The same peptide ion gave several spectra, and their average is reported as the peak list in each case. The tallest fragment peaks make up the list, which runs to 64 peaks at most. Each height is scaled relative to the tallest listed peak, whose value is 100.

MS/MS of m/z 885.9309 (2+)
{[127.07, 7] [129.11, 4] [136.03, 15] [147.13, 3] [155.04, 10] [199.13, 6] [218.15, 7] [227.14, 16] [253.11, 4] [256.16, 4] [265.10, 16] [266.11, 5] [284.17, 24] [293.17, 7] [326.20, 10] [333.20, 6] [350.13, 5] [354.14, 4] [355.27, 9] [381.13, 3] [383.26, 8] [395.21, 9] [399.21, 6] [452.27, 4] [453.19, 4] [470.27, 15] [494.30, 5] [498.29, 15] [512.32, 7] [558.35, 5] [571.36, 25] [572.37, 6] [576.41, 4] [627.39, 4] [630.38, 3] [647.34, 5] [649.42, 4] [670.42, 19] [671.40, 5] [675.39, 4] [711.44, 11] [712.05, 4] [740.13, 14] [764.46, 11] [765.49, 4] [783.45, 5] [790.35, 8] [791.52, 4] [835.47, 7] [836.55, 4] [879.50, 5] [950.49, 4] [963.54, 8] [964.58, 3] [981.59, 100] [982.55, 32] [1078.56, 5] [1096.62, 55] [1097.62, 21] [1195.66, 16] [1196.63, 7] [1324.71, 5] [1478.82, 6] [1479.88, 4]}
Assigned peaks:
- 147.13: y1 +K
- 218.15: y2 +A
- 333.20: y3 +D
- 470.27: y4 +H
- 571.36: y5 +T
- 670.42: y6 +V
- 783.45: y7 +I
- 981.59: y9 +PT
- 1096.62: y10 +D
- 1195.66: y11 +V
- 1324.71: y12 +E
- 711.44: y13^2 +P
- 1478.82: y14 +G
- 740.13: y14^2
- 293.17: b2 +YE
- 350.13: b3 +G
- 576.41: b5 +PE
- 675.39: b6 +V
- 790.35: b7 +D
- 129.11: y1-H2O
- 452.27: y4-H2O
- 963.54: y9-H2O
- 1078.56: y10-H2O
- 558.35: b5-H2O
- 265.10: a2
- 647.34: a6
- 572.37: y5 M+1
- 671.40: y6 M+1
- 791.52: b7 M+1
- 982.55: y9 M+1
- 1097.62: y10 M+1
- 1196.63: y11 M+1
- 1479.88: y14 M+1
Sequence: YEGPEVDPTIVTHDAK - high
Mods: none
Formula: C78H119N19O28
Intensity explained: 67%
Order not shown by the fragments: Y1-E2, P8-T9

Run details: This sample is of Zea mays origin. Fragmented by HCD. Fragment masses are of low resolution, good to about 0.5 m/z.